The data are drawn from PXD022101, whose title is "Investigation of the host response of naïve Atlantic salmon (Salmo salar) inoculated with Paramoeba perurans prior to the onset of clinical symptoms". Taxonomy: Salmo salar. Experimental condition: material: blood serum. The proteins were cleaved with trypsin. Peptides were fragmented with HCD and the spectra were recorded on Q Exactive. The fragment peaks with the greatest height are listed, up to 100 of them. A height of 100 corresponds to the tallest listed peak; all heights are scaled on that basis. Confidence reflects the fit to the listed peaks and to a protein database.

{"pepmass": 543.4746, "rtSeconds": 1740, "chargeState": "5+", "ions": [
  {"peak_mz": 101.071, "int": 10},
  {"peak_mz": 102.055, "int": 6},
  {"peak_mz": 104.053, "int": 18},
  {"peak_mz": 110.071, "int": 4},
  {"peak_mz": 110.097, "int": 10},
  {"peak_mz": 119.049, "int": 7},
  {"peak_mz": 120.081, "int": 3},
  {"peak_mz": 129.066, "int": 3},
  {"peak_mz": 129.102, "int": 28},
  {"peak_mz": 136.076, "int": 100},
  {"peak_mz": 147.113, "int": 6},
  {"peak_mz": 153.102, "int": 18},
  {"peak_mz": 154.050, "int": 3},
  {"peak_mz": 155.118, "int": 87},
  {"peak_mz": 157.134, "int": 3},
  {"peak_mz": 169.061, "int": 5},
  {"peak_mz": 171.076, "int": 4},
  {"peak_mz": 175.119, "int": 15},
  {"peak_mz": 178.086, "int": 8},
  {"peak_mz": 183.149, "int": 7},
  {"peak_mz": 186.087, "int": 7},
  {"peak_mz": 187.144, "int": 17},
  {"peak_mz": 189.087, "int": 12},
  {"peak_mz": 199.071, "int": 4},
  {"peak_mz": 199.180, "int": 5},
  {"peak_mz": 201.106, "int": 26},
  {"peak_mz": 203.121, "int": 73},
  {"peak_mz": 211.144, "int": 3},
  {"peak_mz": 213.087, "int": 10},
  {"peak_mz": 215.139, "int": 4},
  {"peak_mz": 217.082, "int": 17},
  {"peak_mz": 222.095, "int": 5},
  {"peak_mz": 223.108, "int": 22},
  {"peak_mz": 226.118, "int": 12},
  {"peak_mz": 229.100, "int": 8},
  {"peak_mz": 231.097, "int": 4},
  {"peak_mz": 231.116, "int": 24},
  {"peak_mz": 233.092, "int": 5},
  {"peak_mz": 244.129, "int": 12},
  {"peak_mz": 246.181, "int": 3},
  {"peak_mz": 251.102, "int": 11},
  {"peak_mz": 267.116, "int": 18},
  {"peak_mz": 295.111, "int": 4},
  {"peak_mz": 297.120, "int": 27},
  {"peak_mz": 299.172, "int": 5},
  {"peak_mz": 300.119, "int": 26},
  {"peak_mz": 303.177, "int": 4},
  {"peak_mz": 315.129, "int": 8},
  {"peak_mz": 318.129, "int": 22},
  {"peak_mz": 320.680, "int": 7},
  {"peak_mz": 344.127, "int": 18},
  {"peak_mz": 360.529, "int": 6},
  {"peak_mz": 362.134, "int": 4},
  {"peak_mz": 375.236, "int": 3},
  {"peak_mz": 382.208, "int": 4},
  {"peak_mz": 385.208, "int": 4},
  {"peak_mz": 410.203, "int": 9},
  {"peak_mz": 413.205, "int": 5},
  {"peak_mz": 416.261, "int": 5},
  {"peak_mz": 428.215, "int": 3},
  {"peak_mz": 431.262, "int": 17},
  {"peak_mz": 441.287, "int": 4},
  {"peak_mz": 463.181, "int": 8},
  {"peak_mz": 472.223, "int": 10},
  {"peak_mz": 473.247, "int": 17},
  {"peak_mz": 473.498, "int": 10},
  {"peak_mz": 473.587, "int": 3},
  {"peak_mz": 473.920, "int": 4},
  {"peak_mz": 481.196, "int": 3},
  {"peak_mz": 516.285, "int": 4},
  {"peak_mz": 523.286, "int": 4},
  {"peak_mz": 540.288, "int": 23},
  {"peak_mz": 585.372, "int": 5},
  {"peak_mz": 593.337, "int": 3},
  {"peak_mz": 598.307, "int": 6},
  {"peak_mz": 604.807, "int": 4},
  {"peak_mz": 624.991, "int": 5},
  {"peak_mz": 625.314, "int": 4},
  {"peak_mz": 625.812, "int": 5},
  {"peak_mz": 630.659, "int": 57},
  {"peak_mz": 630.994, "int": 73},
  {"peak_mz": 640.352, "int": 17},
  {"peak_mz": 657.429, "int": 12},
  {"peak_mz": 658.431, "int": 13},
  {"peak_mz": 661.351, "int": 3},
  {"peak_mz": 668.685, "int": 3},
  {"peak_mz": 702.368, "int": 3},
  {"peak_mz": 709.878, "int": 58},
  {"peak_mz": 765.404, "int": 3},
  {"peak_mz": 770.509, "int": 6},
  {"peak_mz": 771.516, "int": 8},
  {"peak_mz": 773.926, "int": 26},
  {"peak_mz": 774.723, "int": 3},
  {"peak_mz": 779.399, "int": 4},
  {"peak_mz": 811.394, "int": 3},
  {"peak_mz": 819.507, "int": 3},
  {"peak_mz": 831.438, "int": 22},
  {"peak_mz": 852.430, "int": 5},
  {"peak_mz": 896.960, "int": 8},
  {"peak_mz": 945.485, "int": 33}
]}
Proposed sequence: VMYSETIPMDKPIEARPDSHIQR (99%)
Modifications: none | Calculated monoisotopic mass: 2712.3364 Da | Error: +0.1 ppm | Matched intensity: 67% | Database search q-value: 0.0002 | Source protein: Inter-alpha-trypsin inhibitor heavy chain H3 isoform X1 (LOC106583443, A0A1S3P657) | Protein positions: 508-530
Annotated peaks: 101.071 [Imm-Q], 102.055 [Imm-E], 104.053 [Imm-M], 110.071 [Imm-H], 136.076 [Imm-Y], 175.119 [y1], 183.149 [IP-CO internal], 187.144 [TI-CO internal], 189.087 [SE-CO internal], 199.071 [SE-H2O internal], 201.106 [PM-CO internal], 203.121 [a2], 211.144 [IP internal], 213.087 [PD internal], 215.139 [TI internal], 217.082 [SE internal], 223.108 [YS-CO internal], 229.100 [PM internal], 231.097 [ET internal], 231.116 [b2], 233.092 [YS-H2O internal], 244.129 [DK internal], 251.102 [YS internal], 267.116 [MY-CO internal], 295.111 [MY internal], 300.119 [PDS internal], 303.177 [y2], 318.129 [SET internal], 320.680 [y5^2], 344.127 [PMD internal], 360.529 [y9^3], 416.261 [y3], 472.223 [PMDK internal], 473.587 [y12^3], 473.920 [y12^3 13C], 481.196 [YSET internal], 516.285 [y13^3], 540.288 [y9^2], 598.307 [y15^3], 604.807 [y10^2], 630.659 [y16^3], 630.994 [y16^3 13C], 640.352 [y5], 661.351 [y11^2], 709.878 [y12^2], 773.926 [y13^2], 831.438 [y14^2], 852.430 [y7], 896.960 [y15^2], 945.485 [y16^2]